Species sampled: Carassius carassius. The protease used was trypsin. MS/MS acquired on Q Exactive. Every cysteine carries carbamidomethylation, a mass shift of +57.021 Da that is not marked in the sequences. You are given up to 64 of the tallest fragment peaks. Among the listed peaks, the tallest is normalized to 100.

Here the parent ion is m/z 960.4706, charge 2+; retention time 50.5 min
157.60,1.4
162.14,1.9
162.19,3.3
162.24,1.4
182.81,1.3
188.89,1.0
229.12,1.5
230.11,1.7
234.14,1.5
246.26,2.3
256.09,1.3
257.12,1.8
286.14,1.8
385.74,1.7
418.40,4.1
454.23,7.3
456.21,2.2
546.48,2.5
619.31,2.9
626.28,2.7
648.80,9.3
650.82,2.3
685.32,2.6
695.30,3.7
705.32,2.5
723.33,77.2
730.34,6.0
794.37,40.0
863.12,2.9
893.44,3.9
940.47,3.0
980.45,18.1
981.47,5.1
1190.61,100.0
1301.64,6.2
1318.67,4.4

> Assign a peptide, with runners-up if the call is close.
  VEGSTQQPISVAPGDGYSK (99%)

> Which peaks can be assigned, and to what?
| m/z | ion |
|---|---|
| 1190.61 | y12 |
| 723.33 | y7 |
| 794.37 | y8 |
| 454.23 | y4 |
| 1301.64 | y13-NH3 |
| 730.34 | b7 |
| 1318.67 | y13 |
| 893.44 | y9 |
| 940.47 | b9 |
| 626.28 | y6 |
| 705.32 | y7-H2O |
| 456.21 | b5-H2O |
| 286.14 | b3 |
| 257.12 | int QQ |
| 230.11 | int TQ |
| 229.12 | b2 |
| 234.14 | y2 |

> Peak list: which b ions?
b2, b3, b7 and b9.

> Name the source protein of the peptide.
Ankyrin-2-like isoform X1 (LOC113105852, A0A6P6PQD6, Carassius auratus), residues 4181 to 4199.

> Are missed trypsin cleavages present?
No, none.